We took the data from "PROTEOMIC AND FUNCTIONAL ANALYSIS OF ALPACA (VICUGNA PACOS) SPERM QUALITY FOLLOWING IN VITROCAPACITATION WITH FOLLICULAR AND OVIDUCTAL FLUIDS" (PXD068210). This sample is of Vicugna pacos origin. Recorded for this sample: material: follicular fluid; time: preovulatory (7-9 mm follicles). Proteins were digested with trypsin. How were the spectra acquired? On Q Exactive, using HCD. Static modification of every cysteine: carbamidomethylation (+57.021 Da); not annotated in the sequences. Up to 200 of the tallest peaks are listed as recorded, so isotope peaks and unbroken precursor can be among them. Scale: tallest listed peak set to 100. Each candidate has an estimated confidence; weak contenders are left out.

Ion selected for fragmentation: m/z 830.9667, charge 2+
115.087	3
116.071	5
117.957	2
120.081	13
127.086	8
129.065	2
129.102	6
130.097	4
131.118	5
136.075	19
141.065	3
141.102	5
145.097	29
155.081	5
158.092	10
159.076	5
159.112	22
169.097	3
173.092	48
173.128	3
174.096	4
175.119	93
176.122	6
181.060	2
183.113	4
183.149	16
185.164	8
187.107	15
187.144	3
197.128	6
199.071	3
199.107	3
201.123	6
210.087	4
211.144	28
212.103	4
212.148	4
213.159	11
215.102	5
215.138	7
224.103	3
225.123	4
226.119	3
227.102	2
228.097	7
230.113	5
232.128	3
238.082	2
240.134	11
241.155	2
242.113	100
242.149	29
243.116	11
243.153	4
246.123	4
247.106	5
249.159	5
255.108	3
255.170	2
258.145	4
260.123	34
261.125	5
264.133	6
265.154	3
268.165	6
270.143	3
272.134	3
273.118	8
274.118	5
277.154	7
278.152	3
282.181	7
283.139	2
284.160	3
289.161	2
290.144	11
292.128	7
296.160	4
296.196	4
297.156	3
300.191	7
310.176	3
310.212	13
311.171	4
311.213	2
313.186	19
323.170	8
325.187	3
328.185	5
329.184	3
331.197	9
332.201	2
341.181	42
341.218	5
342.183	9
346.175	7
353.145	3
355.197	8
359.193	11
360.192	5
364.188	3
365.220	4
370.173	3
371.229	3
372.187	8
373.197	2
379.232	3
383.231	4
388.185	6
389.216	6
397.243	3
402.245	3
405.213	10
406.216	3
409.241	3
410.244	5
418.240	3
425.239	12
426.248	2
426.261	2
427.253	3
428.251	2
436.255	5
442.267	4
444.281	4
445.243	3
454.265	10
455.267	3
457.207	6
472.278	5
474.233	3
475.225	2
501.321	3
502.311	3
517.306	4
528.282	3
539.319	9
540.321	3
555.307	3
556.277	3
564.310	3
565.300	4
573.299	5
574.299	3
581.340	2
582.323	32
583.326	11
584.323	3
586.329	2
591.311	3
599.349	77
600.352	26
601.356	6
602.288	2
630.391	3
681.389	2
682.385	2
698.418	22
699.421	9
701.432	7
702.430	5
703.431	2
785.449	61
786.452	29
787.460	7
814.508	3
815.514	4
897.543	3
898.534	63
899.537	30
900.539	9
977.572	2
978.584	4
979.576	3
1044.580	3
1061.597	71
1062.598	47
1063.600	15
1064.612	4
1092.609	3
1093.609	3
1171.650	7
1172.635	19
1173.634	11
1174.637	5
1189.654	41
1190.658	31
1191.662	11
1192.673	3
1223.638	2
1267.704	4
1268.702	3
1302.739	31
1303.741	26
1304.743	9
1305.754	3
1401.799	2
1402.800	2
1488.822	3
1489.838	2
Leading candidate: TASVLQYLSVPLVDR (99%)
Calculated mass: 1659.9196 Da
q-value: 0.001
Organism: Vicugna pacos
Measured neutral mass: 1659.919 Da
Stretches of unproven order: T1-A2, P11-L12
Fragment ions: 242.113 b3-H2O; 175.119 y1; 599.349 y5; 1061.597 y9; 898.534 y8; 785.449 y7; 173.092 b2; 1062.598 y9 13C; 341.181 b4-H2O; 1189.654 y10; 260.123 b3; 582.323 b6-H2O; 1190.658 y10 13C; 1302.739 y11; 899.537 y8 13C; 786.452 y7 13C; 242.149 internal-LQ; 145.097 a2; 211.144 internal-PL; 600.352 y5 13C; 1303.741 y11 13C; 698.418 y6; 159.112 internal-SV-CO; 1172.635 y10-NH3; 136.075 imm. Y; 183.149 internal-PL-CO; 187.107 internal-SV; 1063.600 y9 13C2; 310.212 internal-VPL; 425.239 internal-PLVD; 240.134 internal-ASV-H2O; 583.326 b6-H2O 13C; 1173.634 y10-NH3 13C; 243.116 b3-H2O 13C; 290.144 y2; 213.159 internal-VL; 359.193 b4; 1191.662 y10 13C2; 158.092 y1-NH3; 405.213 internal-LQY; 454.265 b5-H2O; 342.183 b4-H2O 13C; 1304.743 y11 13C2; 331.197 a4; 699.421 y6 13C; 900.539 y8 13C2; 185.164 internal-VL-CO; 273.118 y2-NH3; 372.187 y3-NH3; 787.460 y7 13C2; 282.181 internal-SVL-H2O; 1171.650 y10-H2O; 292.128 internal-QY; 277.154 internal-YL; 346.175 internal-YLS-H2O; 300.191 internal-SVL; 389.216 y3; 201.123 internal-LS; 264.133 internal-QY-CO; 197.128 internal-VP; 601.356 y5 13C2; 176.122 y1 13C; 472.278 b5; 249.159 internal-YL-CO; 261.125 b3 13C; 328.185 internal-LVD; 155.081 b2-H2O; 1174.637 y10-NH3 13C2; 341.218 internal-VLQ; 159.076 internal-AS; 215.102 internal-VD; 174.096 b2 13C; 444.281 a5; 183.113 internal-LS-H2O; 212.148 internal-PL 13C; 258.145 internal-ASV; 243.153 internal-LQ 13C; 1064.612 y9 13C3; 406.216 internal-LQY 13C; 1305.754 y11 13C3; 364.188 internal-YLS; 1192.673 y10 13C3; 455.267 b5-H2O 13C; 371.229 internal-ASVL; 284.160 internal-SVP; 272.134 y2-H2O; 169.097 internal-SV-H2O; 173.128 internal-LS-CO; 232.128 a3; 141.065 internal-AS-H2O; 397.243 internal-LSVP; 428.251 internal-SVLQ; 581.340 y5-H2O; 681.389 y6-NH3; 586.329 y10-H2O²⁺; 1401.799 y12; 311.213 internal-VPL 13C; 332.201 a4 13C; 1402.800 y12 13C